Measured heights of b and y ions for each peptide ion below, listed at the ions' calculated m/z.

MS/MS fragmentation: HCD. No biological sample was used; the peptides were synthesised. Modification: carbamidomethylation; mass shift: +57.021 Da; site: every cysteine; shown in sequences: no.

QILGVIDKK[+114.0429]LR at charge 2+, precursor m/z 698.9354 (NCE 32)
[175.119, 0.16] <y1>
[242.150, 0.37] <b2>
[288.203, 0.06] <y2>
[355.234, 0.10] <b3>
[412.255, 0.07] <b4>
[443.777, 0.13] <y6++>
[493.311, 0.08] <y7++>
[521.822, 0.28] <y8++>
[530.341, 0.06] <y3>
[578.364, 0.39] <y9++>
[634.906, 0.05] <y10++>
[658.436, 0.46] <y4>
[773.463, 0.46] <y5>
[886.547, 0.71] <y6>
[985.615, 0.16] <y7>
[1042.637, 0.86] <y8>
[1155.721, 1.00] <y9>

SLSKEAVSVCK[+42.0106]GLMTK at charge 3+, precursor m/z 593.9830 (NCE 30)
[147.113, 0.21] <y1>
[201.123, 0.21] <b2>
[248.160, 0.29] <y2>
[360.210, 0.06] <y6++>
[379.201, 0.20] <y3>
[440.225, 0.42] <y7++>
[489.759, 0.09] <y8++>
[492.285, 0.06] <y4>
[533.275, 0.05] <y9++>
[545.293, 0.09] <b5>
[549.307, 0.62] <y5>
[616.330, 0.23] <b6>
[701.374, 0.03] <b13++>
[715.398, 0.28] <b7>
[719.412, 0.49] <y6>
[746.897, 0.02] <y13++>
[790.413, 0.16] <y14++>
[802.430, 0.29] <b8>
[879.443, 1.00] <y7>
[901.499, 0.14] <b9>
[978.511, 0.14] <y8>
[1061.530, 0.02] <b10>
[1065.543, 0.17] <y9>

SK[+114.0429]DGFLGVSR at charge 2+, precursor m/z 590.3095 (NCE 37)
[175.119, 0.08] <y1>
[262.151, 0.11] <y2>
[330.177, 0.06] <b2>
[361.219, 0.03] <y3>
[418.241, 0.29] <y4>
[445.204, 0.05] <b3>
[531.325, 0.24] <y5>
[546.793, 0.02] <y9++>
[678.393, 0.10] <y6>
[735.415, 0.65] <y7>
[850.442, 1.00] <y8>

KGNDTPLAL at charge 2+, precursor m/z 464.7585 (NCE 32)
[132.102, 1.00] <y1>
[203.139, 0.63] <y2>
[258.624, 0.09] <b5++>
[300.167, 0.04] <b3>
[307.151, 0.11] <b6++>
[413.276, 0.05] <y4>
[415.194, 0.12] <b4>
[516.241, 0.87] <b5>
[613.294, 0.10] <b6>
[726.378, 0.93] <b7>
[797.415, 0.40] <b8>

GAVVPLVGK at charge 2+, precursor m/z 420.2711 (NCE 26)
[129.066, 0.08] <b2>
[204.134, 0.05] <y2>
[228.134, 0.46] <b3>
[257.173, 0.12] <y5++>
[303.203, 0.10] <y3>
[306.708, 0.03] <y6++>
[327.203, 0.06] <b4>
[416.287, 0.03] <y4>
[513.340, 1.00] <y5>
[612.408, 0.37] <y6>
[711.476, 0.15] <y7>

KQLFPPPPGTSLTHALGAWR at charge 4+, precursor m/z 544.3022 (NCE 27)
[175.119, 0.01] <y1>
[307.687, 0.33] <b5++>
[356.213, 0.10] <b6++>
[370.245, 0.01] <b3>
[404.739, 0.02] <b7++>
[405.722, 0.01] <y7++>
[456.246, 0.03] <y8++>
[488.597, 0.06] <y14+++>
[489.257, 0.04] <y4>
[517.313, 0.42] <b4>
[520.948, 0.05] <y15+++>
[553.298, 0.08] <y16+++>
[556.304, 0.02] <y10++>
[602.341, 0.02] <y5>
[606.828, 0.03] <y11++>
[614.366, 0.31] <b5>
[635.339, 0.10] <y12++>
[673.378, 0.04] <y6>
[683.865, 1.00] <y13++>
[711.419, 0.02] <b6>
[732.391, 0.49] <y14++>
[780.918, 0.08] <y15++>
[810.437, 0.04] <y7>
[911.485, 0.04] <y8>
[1024.569, 0.01] <y9>

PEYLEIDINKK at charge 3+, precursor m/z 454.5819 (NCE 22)
[147.113, 0.04] <y1>
[227.103, 0.25] <b2>
[251.671, 0.30] <y4++>
[275.208, 0.03] <y2>
[309.184, 0.24] <y5++>
[365.727, 0.66] <y6++>
[389.251, 0.24] <y3>
[390.166, 0.24] <b3>
[430.248, 0.07] <y7++>
[486.790, 0.10] <y8++>
[502.335, 0.34] <y4>
[503.250, 0.36] <b4>
[568.322, 0.63] <y9++>
[617.362, 0.92] <y5>
[632.293, 1.00] <b5>
[632.843, 0.40] <y10++>
[730.446, 0.21] <y6>
[745.377, 0.08] <b6>
[859.488, 0.07] <y7>
[860.404, 0.15] <b7>
[972.572, 0.02] <y8>

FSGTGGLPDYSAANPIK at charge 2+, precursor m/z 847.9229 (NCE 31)
[147.113, 0.09] <y1>
[235.108, 0.11] <b2>
[260.197, 0.03] <y2>
[292.129, 0.03] <b3>
[357.250, 0.21] <y3>
[393.177, 0.04] <b4>
[471.293, 0.12] <y4>
[507.220, 0.04] <b6>
[538.275, 0.07] <y10++>
[542.330, 0.06] <y5>
[594.817, 0.02] <y11++>
[613.367, 0.05] <y6>
[620.304, 0.04] <b7>
[700.399, 0.08] <y7>
[717.357, 0.02] <b8>
[832.384, 0.02] <b9>
[863.462, 0.13] <y8>
[978.489, 0.06] <y9>
[1075.542, 1.00] <y10>
[1188.626, 0.05] <y11>
[1245.647, 0.06] <y12>
[1302.669, 0.10] <y13>
[1403.717, 0.02] <y14>
[1460.738, 0.02] <y15>

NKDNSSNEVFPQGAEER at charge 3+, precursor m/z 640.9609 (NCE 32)
[175.119, 0.05] <y1>
[243.145, 0.02] <b2>
[304.162, 0.08] <y2>
[345.164, 0.01] <y6++>
[358.172, 0.01] <b3>
[380.665, 0.01] <b7++>
[393.691, 0.51] <y7++>
[445.186, 0.15] <b8++>
[467.225, 0.12] <y8++>
[472.215, 0.04] <b4>
[494.720, 0.01] <b9++>
[504.241, 0.02] <y4>
[559.247, 0.02] <b5>
[561.263, 0.24] <y5>
[646.279, 0.02] <b6>
[689.321, 0.13] <y6>
[760.322, 0.06] <b7>
[786.374, 1.00] <y7>
[889.365, 0.26] <b8>
[933.442, 0.30] <y8>
[988.433, 0.19] <b9>
[1032.511, 0.04] <y9>
[1135.501, 0.07] <b10>

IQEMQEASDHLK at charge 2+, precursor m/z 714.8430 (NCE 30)
[147.113, 0.07] <y1>
[242.150, 0.62] <b2>
[260.197, 0.07] <y2>
[371.193, 0.41] <b3>
[397.256, 0.19] <y3>
[464.230, 0.01] <y8++>
[502.233, 0.05] <b4>
[512.283, 0.06] <y4>
[529.750, 0.03] <y9++>
[594.272, 0.07] <y10++>
[599.315, 0.13] <y5>
[658.301, 0.16] <y11++>
[670.352, 0.28] <y6>
[759.334, 0.03] <b6>
[799.394, 0.29] <y7>
[927.453, 0.27] <y8>
[1058.494, 0.46] <y9>
[1187.536, 1.00] <y10>
[1282.573, 0.01] <b11>
[1315.595, 0.03] <y11>

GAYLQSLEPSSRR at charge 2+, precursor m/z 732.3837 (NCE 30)
[175.119, 0.63] <y1>
[292.129, 0.90] <b3>
[405.213, 0.34] <b4>
[530.281, 0.23] <y9++>
[533.272, 0.08] <b5>
[586.823, 0.13] <y10++>
[602.337, 1.00] <y5>
[668.354, 0.29] <y11++>
[703.873, 0.08] <y12++>
[731.379, 0.24] <y6>
[862.430, 0.12] <b8>
[931.496, 0.30] <y8>
[1059.554, 0.27] <y9>
[1289.648, 0.24] <b12>

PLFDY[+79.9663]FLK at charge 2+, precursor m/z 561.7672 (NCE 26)
[147.113, 0.12] <y1>
[211.144, 0.45] <b2>
[358.213, 0.05] <b3>
[407.265, 0.04] <y3>
[473.239, 0.04] <b4>
[650.295, 0.16] <y4>
[765.322, 0.29] <y5>
[863.338, 0.05] <b6>
[912.390, 1.00] <y6>
[976.422, 0.04] <b7>
[1025.474, 0.28] <y7>